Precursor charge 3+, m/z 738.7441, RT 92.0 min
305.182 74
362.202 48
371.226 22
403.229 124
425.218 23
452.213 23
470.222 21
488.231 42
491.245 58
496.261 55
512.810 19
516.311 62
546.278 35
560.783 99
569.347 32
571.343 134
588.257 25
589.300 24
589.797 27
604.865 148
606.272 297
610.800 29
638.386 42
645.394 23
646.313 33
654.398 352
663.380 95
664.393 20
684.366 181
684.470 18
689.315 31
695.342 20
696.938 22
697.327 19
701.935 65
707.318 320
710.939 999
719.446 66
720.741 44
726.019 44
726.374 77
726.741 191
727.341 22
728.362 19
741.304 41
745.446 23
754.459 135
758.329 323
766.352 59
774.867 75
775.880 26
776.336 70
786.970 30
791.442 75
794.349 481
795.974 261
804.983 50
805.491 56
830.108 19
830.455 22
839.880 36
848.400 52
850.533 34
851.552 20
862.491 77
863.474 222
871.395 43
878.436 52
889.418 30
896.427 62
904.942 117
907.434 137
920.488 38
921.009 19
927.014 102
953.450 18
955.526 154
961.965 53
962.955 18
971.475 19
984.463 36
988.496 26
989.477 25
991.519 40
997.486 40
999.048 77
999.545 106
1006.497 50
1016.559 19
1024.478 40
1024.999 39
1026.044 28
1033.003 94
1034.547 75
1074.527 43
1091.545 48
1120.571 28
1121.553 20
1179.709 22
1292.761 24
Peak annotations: 305.182 [y3]; 362.202 [y4]; 491.245 [y5]; 606.272 [y6]; 707.318 [y7]; 794.349 [y8]; 907.434 [y9]; 1006.497 [y10]; 571.343 [b5]; 512.810 [b10^2]; 569.347 [b11^2]; 604.865 [b12^2]; 654.398 [b13^2]; 710.939 [b14^2]; 754.459 [b15^2]; 804.983 [b16^2]; 862.491 [b17^2]; 927.014 [b18^2]; 955.526 [b19^2]; 999.048 [b20^2]; 588.257 [y6-H2O]; 776.336 [y8-H2O]; 889.418 [y9-H2O]; 988.496 [y10-H2O]; 989.477 [y10-NH3]; 645.394 [b13-H2O^2]; 701.935 [b14-H2O^2]; 745.446 [b15-H2O^2]; 795.974 [b16-H2O^2]; 1026.044 [b21-NH3^2]; 371.226 [int Q[Deamidated]LK]; 805.491 [b16^2 13C]; 999.545 [b20^2 13C]
Putative IDs:
1. SIQ[Deamidated]LKPVGTVLAVLSTDEGSAK	90%
Mods: deamidation on Q3 | Elemental formula: C97H168N24O34 | Theoretical neutral mass: 2213.2155 Da | Bonds covered: 12 of 21 | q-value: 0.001 | Precursor neutral mass: 2213.210 Da

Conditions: For digestion, trypsin was used. MS instrument: LTQ Orbitrap Velos | fragmentation: CID.